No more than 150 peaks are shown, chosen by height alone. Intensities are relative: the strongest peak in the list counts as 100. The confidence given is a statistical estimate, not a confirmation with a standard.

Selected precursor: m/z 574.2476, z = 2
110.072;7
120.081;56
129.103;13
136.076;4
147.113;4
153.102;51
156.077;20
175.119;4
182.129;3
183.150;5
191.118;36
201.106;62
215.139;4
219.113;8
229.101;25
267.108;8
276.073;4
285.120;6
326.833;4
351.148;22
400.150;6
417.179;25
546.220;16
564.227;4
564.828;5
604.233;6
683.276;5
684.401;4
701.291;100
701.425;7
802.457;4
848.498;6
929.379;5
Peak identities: 156.077 y1, 285.120 y2, 400.150 y3, 604.233 y5, 701.291 y6, 351.148 y6++, 929.379 y8, 219.113 b2, 267.108 y2-H2O, 683.276 y6-H2O, 201.106 b2-H2O, 191.118 a2, 229.101 internal PM, 417.179 internal PGFD, 546.220 internal PGFDE, 110.072 imm(H), 120.081 imm(F)
First choice: AFPMPGFDEH
Confidence: very strong
Other possibilities: -
Elemental formula: C53H70N12O15S
Calculated monoisotopic mass: 1146.4804 Da
Precursor error: +0.2 ppm
Share of listed intensity explained: 76%
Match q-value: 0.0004
Protein: Serine hydroxymethyltransferase, mitochondrial (SHMT2, P34897)
Location: 495-504
Species: Homo sapiens
Residues the ladder does not order: A1-F2, P3-M4, G6-F7

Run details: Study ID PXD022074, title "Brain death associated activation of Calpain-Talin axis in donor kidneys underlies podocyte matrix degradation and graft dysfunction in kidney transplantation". Sample source (organism): Homo sapiens. Experimental condition: run type: fraction series; material: kidney cortex biopsy, pooled; fraction: gel slice 16. enzyme=trypsin. Data were collected on Q Exactive HF.